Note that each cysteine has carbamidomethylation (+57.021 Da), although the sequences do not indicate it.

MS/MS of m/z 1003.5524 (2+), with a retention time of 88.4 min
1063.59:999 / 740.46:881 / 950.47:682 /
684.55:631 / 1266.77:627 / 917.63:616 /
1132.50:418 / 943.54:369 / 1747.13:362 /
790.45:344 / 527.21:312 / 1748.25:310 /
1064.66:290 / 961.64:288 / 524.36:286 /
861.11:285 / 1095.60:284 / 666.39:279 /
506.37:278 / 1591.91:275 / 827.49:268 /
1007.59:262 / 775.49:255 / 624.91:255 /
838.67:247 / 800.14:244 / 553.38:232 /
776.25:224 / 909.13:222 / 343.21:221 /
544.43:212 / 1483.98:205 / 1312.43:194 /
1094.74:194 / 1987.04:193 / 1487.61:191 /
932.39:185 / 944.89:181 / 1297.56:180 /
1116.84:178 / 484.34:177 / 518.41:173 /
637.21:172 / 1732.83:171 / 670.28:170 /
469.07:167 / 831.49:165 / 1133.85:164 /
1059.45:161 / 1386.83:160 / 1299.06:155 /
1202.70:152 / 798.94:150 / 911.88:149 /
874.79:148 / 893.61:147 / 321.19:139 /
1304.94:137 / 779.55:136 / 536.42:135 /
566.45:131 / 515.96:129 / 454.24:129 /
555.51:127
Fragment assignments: 943.54 = y9 | 1266.77 = y12 +PIL | 1591.91 = y15 +PLD | 740.46 = b7 | 950.47 = b9 +PI | 1063.59 = b10 +L | 1386.83 = b13 +PLL | 1747.13 = b16 +CSI | 917.63 = b17 2+ +S | 484.34 = a5 | 1064.66 = b10 13C | 1748.25 = b16 13C
Proposed peptide: ASQKPLDPILPLLCSISPG
Est. probability: 99%
Calculated monoisotopic mass: 2005.0918 Da
Precursor error: -0.8 ppm
Explained intensity: 34%
Backbone bonds with an ion: 7 of 18
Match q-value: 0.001
Protein match: Uncharacterized protein (A0A8D0IXJ1)
Organism: Sus scrofa
Measured neutral mass: 2005.090 Da
Peptide ends: one end was not made by the enzyme

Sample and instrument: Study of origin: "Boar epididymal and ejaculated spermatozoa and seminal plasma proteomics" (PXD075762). The sample was prepared from Sus scrofa domesticus. Sample details: strain: Pietrain; material: epididymal spermatozoa; health: mature fertile; fraction: gel band 14; extract: SDS extraction, SDS-PAGE in-gel tryptic digest. Proteins were digested with trypsin. Instrument = LTQ Orbitrap Velos; fragmentation = CID. MS2 resolution: low (0.5 m/z tolerance).